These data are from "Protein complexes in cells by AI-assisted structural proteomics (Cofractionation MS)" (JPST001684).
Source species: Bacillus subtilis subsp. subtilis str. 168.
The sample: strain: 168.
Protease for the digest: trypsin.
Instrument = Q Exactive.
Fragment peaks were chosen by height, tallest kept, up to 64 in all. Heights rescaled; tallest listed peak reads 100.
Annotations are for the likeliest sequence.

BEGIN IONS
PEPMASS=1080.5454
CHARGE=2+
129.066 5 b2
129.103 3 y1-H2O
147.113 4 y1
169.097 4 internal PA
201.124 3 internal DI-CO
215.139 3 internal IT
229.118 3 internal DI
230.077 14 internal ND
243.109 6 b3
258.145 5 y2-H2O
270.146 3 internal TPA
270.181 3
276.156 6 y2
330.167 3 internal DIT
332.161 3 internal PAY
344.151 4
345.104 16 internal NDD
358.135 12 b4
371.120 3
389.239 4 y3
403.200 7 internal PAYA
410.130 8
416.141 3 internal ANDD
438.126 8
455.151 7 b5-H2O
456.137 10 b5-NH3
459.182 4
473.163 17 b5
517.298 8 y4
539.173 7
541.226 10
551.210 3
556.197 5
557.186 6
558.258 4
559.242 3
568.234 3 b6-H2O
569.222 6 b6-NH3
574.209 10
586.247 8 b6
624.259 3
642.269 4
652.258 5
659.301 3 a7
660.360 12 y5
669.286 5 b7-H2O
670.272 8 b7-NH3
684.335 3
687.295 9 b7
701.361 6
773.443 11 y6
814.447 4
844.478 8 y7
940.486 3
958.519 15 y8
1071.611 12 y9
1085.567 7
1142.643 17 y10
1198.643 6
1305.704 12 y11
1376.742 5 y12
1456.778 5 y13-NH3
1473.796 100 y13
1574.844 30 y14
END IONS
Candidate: GANDDITPAYALNALE(+14.02)QIEK (0.90)
Mods: methylation on E16; Chemical formula: C94H150N24O34; Calculated mass: 2159.0746 Da; Intensity explained: 78%; Cleavages seen: 18 of 19; Neutral mass: 2159.076 Da